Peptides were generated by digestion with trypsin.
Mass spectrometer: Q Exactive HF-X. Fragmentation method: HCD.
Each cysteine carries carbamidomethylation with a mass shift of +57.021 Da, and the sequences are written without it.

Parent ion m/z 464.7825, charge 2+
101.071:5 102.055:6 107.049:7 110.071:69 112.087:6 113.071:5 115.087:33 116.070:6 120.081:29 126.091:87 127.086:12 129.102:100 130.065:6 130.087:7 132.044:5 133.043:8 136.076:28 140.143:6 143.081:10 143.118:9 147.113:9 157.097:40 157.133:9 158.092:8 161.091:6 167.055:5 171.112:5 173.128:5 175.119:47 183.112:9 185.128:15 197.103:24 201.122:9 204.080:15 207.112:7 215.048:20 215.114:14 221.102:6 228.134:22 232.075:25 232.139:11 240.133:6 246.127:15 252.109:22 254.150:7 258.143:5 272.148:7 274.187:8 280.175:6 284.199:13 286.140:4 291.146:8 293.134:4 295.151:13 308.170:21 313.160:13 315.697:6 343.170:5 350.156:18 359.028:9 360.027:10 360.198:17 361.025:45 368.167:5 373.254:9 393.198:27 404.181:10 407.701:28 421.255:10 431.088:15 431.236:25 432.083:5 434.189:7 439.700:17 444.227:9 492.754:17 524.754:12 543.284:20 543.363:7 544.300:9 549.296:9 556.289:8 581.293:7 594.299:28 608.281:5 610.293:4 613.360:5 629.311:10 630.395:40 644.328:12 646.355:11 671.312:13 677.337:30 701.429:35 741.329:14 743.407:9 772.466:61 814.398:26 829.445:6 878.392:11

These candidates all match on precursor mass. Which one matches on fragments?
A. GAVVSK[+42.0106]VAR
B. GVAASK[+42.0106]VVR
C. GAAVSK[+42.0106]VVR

B.

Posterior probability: 99%
What each peak is:
imm. R-NH3: 112.09
imm. K(ac)-NH3: 126.09
a2+: 129.10
imm. K(ac): 143.12
b2+: 157.10
y1-NH3+: 158.09
y1+: 175.12
b3+: 228.13
y2+: 274.19
y5++: 315.70
y3+: 373.25
y4+: 543.36
y5-NH3+: 613.36
y5+: 630.40
y6+: 701.43
y7+: 772.47